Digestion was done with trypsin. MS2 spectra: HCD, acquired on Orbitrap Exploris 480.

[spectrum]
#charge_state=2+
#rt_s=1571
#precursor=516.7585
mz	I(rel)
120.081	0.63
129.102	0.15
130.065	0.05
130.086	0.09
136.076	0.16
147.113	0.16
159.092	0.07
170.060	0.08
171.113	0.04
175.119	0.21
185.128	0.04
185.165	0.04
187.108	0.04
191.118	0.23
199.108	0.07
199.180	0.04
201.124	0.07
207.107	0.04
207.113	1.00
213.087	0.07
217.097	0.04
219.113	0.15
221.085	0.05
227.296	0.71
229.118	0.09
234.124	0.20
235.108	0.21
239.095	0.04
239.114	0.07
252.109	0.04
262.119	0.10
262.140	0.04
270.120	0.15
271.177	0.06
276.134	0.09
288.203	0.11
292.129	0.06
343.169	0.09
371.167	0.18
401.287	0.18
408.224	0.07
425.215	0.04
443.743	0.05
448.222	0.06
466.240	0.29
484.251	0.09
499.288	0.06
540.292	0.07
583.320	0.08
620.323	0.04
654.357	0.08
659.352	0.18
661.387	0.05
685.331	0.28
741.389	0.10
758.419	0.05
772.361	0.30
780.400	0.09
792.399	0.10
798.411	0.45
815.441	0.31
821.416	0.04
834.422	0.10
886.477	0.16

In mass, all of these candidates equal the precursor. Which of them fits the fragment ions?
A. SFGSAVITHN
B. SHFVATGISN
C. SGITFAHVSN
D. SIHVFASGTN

A
The b and y ion matches total 9 for A, 0 for B, 0 for C and 1 for D.

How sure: 0.99
Peaks accounted for:
270.120	y2
371.167	y3
484.251	y4
583.320	y5
654.357	y6
741.389	y7
798.411	y8
235.108	b2
292.129	b3
252.109	y2-H2O
466.240	y4-H2O
780.400	y8-H2O
217.097	b2-H2O
207.113	a2
120.081	immonium F